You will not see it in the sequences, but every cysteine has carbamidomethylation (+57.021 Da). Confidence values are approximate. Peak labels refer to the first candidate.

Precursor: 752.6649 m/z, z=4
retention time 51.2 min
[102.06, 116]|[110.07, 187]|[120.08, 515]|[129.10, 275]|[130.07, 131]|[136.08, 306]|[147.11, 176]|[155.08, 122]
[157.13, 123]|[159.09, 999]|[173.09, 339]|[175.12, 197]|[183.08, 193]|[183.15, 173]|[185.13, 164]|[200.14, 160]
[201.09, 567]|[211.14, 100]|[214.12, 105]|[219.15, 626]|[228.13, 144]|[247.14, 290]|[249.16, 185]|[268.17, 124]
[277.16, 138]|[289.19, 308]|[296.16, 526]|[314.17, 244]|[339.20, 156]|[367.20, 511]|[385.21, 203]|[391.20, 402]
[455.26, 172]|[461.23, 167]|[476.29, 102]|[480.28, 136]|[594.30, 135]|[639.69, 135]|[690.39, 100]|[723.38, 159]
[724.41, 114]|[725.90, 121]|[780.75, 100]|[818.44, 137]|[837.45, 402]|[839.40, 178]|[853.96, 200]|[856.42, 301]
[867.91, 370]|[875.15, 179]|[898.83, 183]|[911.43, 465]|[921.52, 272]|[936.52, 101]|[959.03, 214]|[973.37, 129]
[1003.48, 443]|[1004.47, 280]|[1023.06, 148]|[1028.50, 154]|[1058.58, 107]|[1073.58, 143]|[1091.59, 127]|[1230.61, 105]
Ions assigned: y1 +K at 147.11; y3 +AA at 289.19; y5 +GN(deam) at 461.23; y9 at 921.52; y13(2+) at 690.39; y14(2+) +A at 725.90; y16(2+) +NA at 818.44; y17(2+) +A at 853.96; y19(2+) +PI at 959.03; y19(3+) at 639.69; y21(2+) +GA at 1023.06; y22(2+) +A at 1058.58; y24(3+) +SH at 780.75; y26(3+) +AV at 837.45; y27(3+) +I at 875.15; y28(3+) +A at 898.83; y29(3+) +L at 936.52; b2 +EA at 201.09; b3 +L at 314.17; b4 +A at 385.21; b12 at 1091.59; y1-H2O at 129.10; y2-H2O at 200.14; b2-H2O at 183.08; b3-H2O at 296.16; b4-H2O at 367.20; b5-H2O at 480.28; b12-H2O at 1073.58; a1 at 102.06; a2 at 173.09; internal AL-CO at 157.13; internal PI-CO at 183.15; internal AL at 185.13; internal PI at 211.14; internal GAPI at 339.20; internal QTKP at 455.26; Imm-H at 110.07
Proposed peptide: EALAIAVSHAGAPIANAATQTKPLHIGN(deam)AAK
ID confidence: probable, 95%
Close rivals: none
Modified residues: deamidation on N28 | Mass error: +1.8 ppm | Share of listed intensity explained: 51% | Bond coverage: 16 of 30 | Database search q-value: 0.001

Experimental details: Biological source: Mus musculus. Experimental condition: strain: T. gondii ME49 expressing GFP and luciferase; material: bone marrow-derived dendritic cells; treatment: Toxoplasma gondii infection; time: 2 h post-infection. The enzyme used for digestion was trypsin. Acquisition: HCD on Q Exactive HF.